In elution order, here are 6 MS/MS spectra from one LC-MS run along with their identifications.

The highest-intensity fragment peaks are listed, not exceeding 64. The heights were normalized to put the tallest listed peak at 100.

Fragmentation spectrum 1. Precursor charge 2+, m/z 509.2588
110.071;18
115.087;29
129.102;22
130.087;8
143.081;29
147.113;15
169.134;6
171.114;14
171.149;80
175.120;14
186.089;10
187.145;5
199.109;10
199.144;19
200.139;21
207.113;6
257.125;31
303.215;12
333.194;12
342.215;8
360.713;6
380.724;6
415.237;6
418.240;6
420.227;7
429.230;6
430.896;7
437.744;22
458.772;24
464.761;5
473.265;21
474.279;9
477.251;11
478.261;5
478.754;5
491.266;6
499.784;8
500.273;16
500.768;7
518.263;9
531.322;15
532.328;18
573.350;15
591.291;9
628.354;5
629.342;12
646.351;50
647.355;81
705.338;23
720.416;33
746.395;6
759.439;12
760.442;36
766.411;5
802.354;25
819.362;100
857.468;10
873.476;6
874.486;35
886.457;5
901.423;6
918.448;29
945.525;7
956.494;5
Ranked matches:
1) VVNNNGSWK [0.99]
Mass error: -0.9 ppm; Organism: Akkermansia muciniphila
Annotated peaks:
110.071;18 = ?
115.087;29 = ?
129.102;22 = y1-18
130.087;8 = y1-17
143.081;29 = ?
147.113;15 = y1
169.134;6 = ?
171.114;14 = ?
171.149;80 = a2
175.120;14 = ?
186.089;10 = ?
187.145;5 = ?
199.109;10 = ?
199.144;19 = b2
200.139;21 = ?
207.113;6 = ?
257.125;31 = ?
303.215;12 = ?
333.194;12 = y2
342.215;8 = ?
360.713;6 = ?
380.724;6 = ?
415.237;6 = ?
418.240;6 = ?
420.227;7 = y3
429.230;6 = ?
430.896;7 = ?
437.744;22 = ?
458.772;24 = ?
464.761;5 = ?
473.265;21 = ?
474.279;9 = ?
477.251;11 = y4
478.261;5 = ?
478.754;5 = ?
491.266;6 = ?
499.784;8 = ?
500.273;16 = ?
500.768;7 = ?
518.263;9 = ?
531.322;15 = ?
532.328;18 = ?
573.350;15 = ?
591.291;9 = y5
628.354;5 = ?
629.342;12 = ?
646.351;50 = ?
647.355;81 = ?
705.338;23 = y6
720.416;33 = ?
746.395;6 = ?
759.439;12 = ?
760.442;36 = ?
766.411;5 = ?
802.354;25 = y7-17
819.362;100 = ?
857.468;10 = ?
873.476;6 = ?
874.486;35 = ?
886.457;5 = ?
901.423;6 = y8-17
918.448;29 = y8
945.525;7 = ?
956.494;5 = ?
Another precursor seems to contribute: AANIDLDRK (2+, m/z 508.28): b2 143.081, b3 257.125, y2 303.215, y3 418.240, y5 646.351, y6 759.439

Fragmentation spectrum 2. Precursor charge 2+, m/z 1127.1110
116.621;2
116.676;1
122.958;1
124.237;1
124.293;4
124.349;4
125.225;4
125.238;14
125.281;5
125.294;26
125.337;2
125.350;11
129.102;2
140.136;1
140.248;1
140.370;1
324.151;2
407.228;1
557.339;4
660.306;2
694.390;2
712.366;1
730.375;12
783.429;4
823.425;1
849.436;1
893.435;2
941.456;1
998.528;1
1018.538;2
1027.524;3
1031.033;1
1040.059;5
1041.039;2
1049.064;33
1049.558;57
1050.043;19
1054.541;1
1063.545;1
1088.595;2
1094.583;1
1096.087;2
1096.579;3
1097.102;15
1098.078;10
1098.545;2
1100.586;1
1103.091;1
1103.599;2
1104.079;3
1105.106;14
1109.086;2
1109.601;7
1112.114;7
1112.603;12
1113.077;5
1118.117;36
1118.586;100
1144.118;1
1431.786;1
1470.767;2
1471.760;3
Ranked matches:
1) SLLSRPEAVSPHREFLASTR [0.90]
Mass error: +2.2 ppm; Organism: Akkermansia muciniphila
Annotated peaks:
116.621;2 = ?
116.676;1 = ?
122.958;1 = ?
124.237;1 = ?
124.293;4 = ?
124.349;4 = ?
125.225;4 = ?
125.238;14 = ?
125.281;5 = ?
125.294;26 = ?
125.337;2 = ?
125.350;11 = ?
129.102;2 = ?
140.136;1 = ?
140.248;1 = ?
140.370;1 = ?
324.151;2 = ?
407.228;1 = ?
557.339;4 = b5
660.306;2 = ?
694.390;2 = y6
712.366;1 = ?
730.375;12 = ?
783.429;4 = b7
823.425;1 = y7
849.436;1 = ?
893.435;2 = ?
941.456;1 = ?
998.528;1 = ?
1018.538;2 = y18-17(2+)
1027.524;3 = ?
1031.033;1 = b19-18(2+)
1040.059;5 = b19(2+)
1041.039;2 = ?
1049.064;33 = ?
1049.558;57 = ?
1050.043;19 = ?
1054.541;1 = ?
1063.545;1 = ?
1088.595;2 = ?
1094.583;1 = ?
1096.087;2 = ?
1096.579;3 = ?
1097.102;15 = ?
1098.078;10 = ?
1098.545;2 = ?
1100.586;1 = ?
1103.091;1 = ?
1103.599;2 = ?
1104.079;3 = ?
1105.106;14 = ?
1109.086;2 = ?
1109.601;7 = ?
1112.114;7 = ?
1112.603;12 = ?
1113.077;5 = ?
1118.117;36 = p-18(2+)
1118.586;100 = p-17(2+)
1144.118;1 = ?
1431.786;1 = ?
1470.767;2 = y13
1471.760;3 = y13+i

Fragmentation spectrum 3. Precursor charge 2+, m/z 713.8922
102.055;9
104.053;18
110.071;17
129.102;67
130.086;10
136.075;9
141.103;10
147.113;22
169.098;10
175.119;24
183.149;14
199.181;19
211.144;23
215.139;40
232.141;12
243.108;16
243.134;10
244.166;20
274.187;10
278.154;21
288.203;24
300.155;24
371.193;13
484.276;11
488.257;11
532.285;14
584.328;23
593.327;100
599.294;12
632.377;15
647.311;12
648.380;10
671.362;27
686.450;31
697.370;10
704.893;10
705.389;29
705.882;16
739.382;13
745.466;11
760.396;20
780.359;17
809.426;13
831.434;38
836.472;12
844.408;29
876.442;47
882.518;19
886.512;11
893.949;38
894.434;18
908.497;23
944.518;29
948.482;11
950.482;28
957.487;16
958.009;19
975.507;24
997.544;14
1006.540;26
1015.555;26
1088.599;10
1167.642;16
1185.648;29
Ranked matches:
1) MKGLDHLLSAVSR [0.90]
Mass error: -4.5 ppm; Organism: Akkermansia muciniphila
Annotated peaks:
102.055;9 = ?
104.053;18 = Imm-M
110.071;17 = Imm-H
129.102;67 = ?
130.086;10 = ?
136.075;9 = ?
141.103;10 = ?
147.113;22 = ?
169.098;10 = ?
175.119;24 = y1
183.149;14 = ?
199.181;19 = ?
211.144;23 = ?
215.139;40 = ?
232.141;12 = ?
243.108;16 = ?
243.134;10 = ?
244.166;20 = ?
274.187;10 = ?
278.154;21 = ?
288.203;24 = ?
300.155;24 = ?
371.193;13 = ?
484.276;11 = ?
488.257;11 = ?
532.285;14 = ?
584.328;23 = y11(2+)
593.327;100 = ?
599.294;12 = ?
632.377;15 = y6
647.311;12 = ?
648.380;10 = y12(2+)
671.362;27 = ?
686.450;31 = ?
697.370;10 = ?
704.893;10 = p-18(2+)
705.389;29 = p-17(2+)
705.882;16 = ?
739.382;13 = ?
745.466;11 = y7
760.396;20 = ?
780.359;17 = ?
809.426;13 = ?
831.434;38 = ?
836.472;12 = ?
844.408;29 = ?
876.442;47 = ?
882.518;19 = y8
886.512;11 = ?
893.949;38 = ?
894.434;18 = ?
908.497;23 = b8
944.518;29 = ?
948.482;11 = ?
950.482;28 = ?
957.487;16 = ?
958.009;19 = ?
975.507;24 = ?
997.544;14 = y9
1006.540;26 = ?
1015.555;26 = ?
1088.599;10 = ?
1167.642;16 = y11
1185.648;29 = ?
Another precursor seems to contribute: IGELALALDGKDGR (2+, m/z 714.40): y2 232.141, b3 300.155, b5 484.276, y5 532.285, y6 647.311, y7 760.396, y8 831.434, y9 944.518, y10 1015.555

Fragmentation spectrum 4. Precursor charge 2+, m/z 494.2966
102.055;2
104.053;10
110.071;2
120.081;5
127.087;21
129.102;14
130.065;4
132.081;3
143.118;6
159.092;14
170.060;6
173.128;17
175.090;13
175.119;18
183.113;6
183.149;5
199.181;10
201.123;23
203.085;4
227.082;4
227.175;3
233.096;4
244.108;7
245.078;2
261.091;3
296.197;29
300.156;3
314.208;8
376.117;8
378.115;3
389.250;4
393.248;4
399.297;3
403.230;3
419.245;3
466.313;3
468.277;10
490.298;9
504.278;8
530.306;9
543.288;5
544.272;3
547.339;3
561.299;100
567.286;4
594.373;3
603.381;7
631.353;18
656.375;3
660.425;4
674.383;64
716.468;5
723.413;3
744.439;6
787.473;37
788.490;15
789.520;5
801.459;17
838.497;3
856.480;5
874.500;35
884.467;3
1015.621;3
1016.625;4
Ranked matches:
1) LSLLGTLDR [0.99]
Mass error: +2.6 ppm; Organism: Akkermansia muciniphila
Annotated peaks:
102.055;2 = ?
104.053;10 = ?
110.071;2 = ?
120.081;5 = ?
127.087;21 = ?
129.102;14 = ?
130.065;4 = ?
132.081;3 = ?
143.118;6 = ?
159.092;14 = ?
170.060;6 = ?
173.128;17 = a2
175.090;13 = ?
175.119;18 = y1
183.113;6 = b2-18
183.149;5 = ?
199.181;10 = int(LL-28)
201.123;23 = b2
203.085;4 = ?
227.082;4 = ?
227.175;3 = int(LL)
233.096;4 = ?
244.108;7 = ?
245.078;2 = ?
261.091;3 = ?
296.197;29 = b3-18
300.156;3 = ?
314.208;8 = b3
376.117;8 = ?
378.115;3 = ?
389.250;4 = ?
393.248;4 = ?
399.297;3 = ?
403.230;3 = y3
419.245;3 = ?
466.313;3 = ?
468.277;10 = ?
490.298;9 = ?
504.278;8 = y4
530.306;9 = ?
543.288;5 = y5-18
544.272;3 = y5-17
547.339;3 = ?
561.299;100 = y5
567.286;4 = ?
594.373;3 = ?
603.381;7 = ?
631.353;18 = ?
656.375;3 = y6-18
660.425;4 = ?
674.383;64 = y6
716.468;5 = ?
723.413;3 = ?
744.439;6 = ?
787.473;37 = y7
788.490;15 = ?
789.520;5 = ?
801.459;17 = ?
838.497;3 = ?
856.480;5 = ?
874.500;35 = y8
884.467;3 = ?
1015.621;3 = ?
1016.625;4 = ?

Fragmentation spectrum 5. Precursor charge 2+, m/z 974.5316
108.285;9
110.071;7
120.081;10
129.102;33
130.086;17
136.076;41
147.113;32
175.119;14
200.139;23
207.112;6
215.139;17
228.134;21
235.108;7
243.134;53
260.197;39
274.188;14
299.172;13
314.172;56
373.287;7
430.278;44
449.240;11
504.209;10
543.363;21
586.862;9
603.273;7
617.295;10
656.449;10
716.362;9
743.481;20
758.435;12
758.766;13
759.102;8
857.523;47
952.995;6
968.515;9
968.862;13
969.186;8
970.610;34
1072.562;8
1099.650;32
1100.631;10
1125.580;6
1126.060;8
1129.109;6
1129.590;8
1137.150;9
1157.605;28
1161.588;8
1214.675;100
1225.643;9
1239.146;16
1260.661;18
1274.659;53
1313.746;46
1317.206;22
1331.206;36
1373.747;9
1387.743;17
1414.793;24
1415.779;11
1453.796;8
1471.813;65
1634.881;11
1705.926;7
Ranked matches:
1) IEAYGTVDELNSLIGVVR [0.90]
Mass error: +8.9 ppm; Organism: Akkermansia muciniphila
Annotated peaks:
108.285;9 = ?
110.071;7 = ?
120.081;10 = ?
129.102;33 = ?
130.086;17 = ?
136.076;41 = Imm-Y
147.113;32 = ?
175.119;14 = y1
200.139;23 = int(LN-28)
207.112;6 = int(AY-28)
215.139;17 = a2
228.134;21 = int(LN)
235.108;7 = int(AY)
243.134;53 = b2
260.197;39 = ?
274.188;14 = y2
299.172;13 = ?
314.172;56 = b3
373.287;7 = ?
430.278;44 = y4
449.240;11 = ?
504.209;10 = ?
543.363;21 = y5
586.862;9 = ?
603.273;7 = ?
617.295;10 = b6-18
656.449;10 = y6
716.362;9 = b7-18
743.481;20 = y7
758.435;12 = ?
758.766;13 = ?
759.102;8 = ?
857.523;47 = y8
952.995;6 = ?
968.515;9 = ?
968.862;13 = ?
969.186;8 = ?
970.610;34 = y9
1072.562;8 = ?
1099.650;32 = y10
1100.631;10 = ?
1125.580;6 = ?
1126.060;8 = ?
1129.109;6 = ?
1129.590;8 = ?
1137.150;9 = ?
1157.605;28 = ?
1161.588;8 = ?
1214.675;100 = y11
1225.643;9 = ?
1239.146;16 = ?
1260.661;18 = ?
1274.659;53 = ?
1313.746;46 = y12
1317.206;22 = ?
1331.206;36 = ?
1373.747;9 = ?
1387.743;17 = ?
1414.793;24 = y13
1415.779;11 = ?
1453.796;8 = y14-18
1471.813;65 = y14
1634.881;11 = y15
1705.926;7 = y16

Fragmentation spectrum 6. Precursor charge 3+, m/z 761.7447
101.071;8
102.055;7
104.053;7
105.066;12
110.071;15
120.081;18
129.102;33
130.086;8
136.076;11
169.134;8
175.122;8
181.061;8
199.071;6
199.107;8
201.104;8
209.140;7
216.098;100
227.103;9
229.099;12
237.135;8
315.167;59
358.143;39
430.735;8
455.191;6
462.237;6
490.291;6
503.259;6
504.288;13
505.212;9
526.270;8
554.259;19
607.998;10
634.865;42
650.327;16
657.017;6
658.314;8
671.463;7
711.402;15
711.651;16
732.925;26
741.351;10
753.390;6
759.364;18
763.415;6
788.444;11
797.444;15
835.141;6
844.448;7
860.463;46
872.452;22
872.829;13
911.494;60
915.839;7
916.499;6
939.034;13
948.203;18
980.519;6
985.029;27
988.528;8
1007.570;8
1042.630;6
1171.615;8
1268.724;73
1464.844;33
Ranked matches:
1) SQVFPMEPVPEEELAALLKR [0.90]
Mass error: +6.2 ppm; Organism: Akkermansia muciniphila
Annotated peaks:
101.071;8 = Imm-Q
102.055;7 = Imm-E
104.053;7 = Imm-M
105.066;12 = ?
110.071;15 = ?
120.081;18 = Imm-F
129.102;33 = ?
130.086;8 = ?
136.076;11 = ?
169.134;8 = ?
175.122;8 = ?
181.061;8 = ?
199.071;6 = b2-17
199.107;8 = int(EP-28)
201.104;8 = int(PM-28)
209.140;7 = ?
216.098;100 = b2
227.103;9 = int(EP)
229.099;12 = int(PM)
237.135;8 = ?
315.167;59 = b3
358.143;39 = int(PME)
430.735;8 = ?
455.191;6 = ?
462.237;6 = b4
490.291;6 = ?
503.259;6 = ?
504.288;13 = ?
505.212;9 = int(FPME)
526.270;8 = ?
554.259;19 = ?
607.998;10 = ?
634.865;42 = y11(2+)
650.327;16 = ?
657.017;6 = y17(3+)
658.314;8 = ?
671.463;7 = y6
711.402;15 = ?
711.651;16 = ?
732.925;26 = y13(2+)
741.351;10 = ?
753.390;6 = ?
759.364;18 = ?
763.415;6 = ?
788.444;11 = y14-18(2+)
797.444;15 = y14(2+)
835.141;6 = ?
844.448;7 = ?
860.463;46 = ?
872.452;22 = ?
872.829;13 = ?
911.494;60 = y16(2+)
915.839;7 = ?
916.499;6 = ?
939.034;13 = ?
948.203;18 = ?
980.519;6 = ?
985.029;27 = y17(2+)
988.528;8 = ?
1007.570;8 = ?
1042.630;6 = y9
1171.615;8 = ?
1268.724;73 = y11
1464.844;33 = y13

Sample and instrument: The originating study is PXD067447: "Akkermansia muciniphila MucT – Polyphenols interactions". Derived from Akkermansia muciniphila ATCC BAA-835. Digestion of the proteins employed trypsin. MS2 spectra: HCD, acquired on Orbitrap Exploris 480.